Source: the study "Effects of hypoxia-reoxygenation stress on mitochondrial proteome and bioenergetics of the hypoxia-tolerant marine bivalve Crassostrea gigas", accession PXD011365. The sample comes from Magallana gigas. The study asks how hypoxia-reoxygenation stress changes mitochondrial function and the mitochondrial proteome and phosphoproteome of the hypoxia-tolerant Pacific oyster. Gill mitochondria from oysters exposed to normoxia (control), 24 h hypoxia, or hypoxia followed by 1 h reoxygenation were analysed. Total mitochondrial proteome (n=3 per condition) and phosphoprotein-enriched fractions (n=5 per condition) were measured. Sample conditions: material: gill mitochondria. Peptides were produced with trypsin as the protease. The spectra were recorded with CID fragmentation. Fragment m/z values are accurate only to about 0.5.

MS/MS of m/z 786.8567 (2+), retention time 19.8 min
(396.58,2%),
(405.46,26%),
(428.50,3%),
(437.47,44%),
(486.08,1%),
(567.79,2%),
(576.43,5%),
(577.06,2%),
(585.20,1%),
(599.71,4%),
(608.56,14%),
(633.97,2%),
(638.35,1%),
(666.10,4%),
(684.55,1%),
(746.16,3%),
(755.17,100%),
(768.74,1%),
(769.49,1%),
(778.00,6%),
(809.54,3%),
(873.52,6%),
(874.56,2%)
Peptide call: (+42.01)-AEDQVDGPGM(+15.99)SRPR, 90%
Modifications: acetylation on the N-terminus and oxidation on M10; Calculated mass: 1571.6998 Da; Mass error: -0.6 ppm; Backbone bonds with an ion: 3 of 13; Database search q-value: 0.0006; Order taken from the database: A1-E2, Q4-D6, G7-R14
Fragment matches: {"437.47": "y8++", "608.56": "y11++", "778.00": "p-H2O++", "873.52": "y8", "666.10": "y12++", "874.56": "y8 M+1"}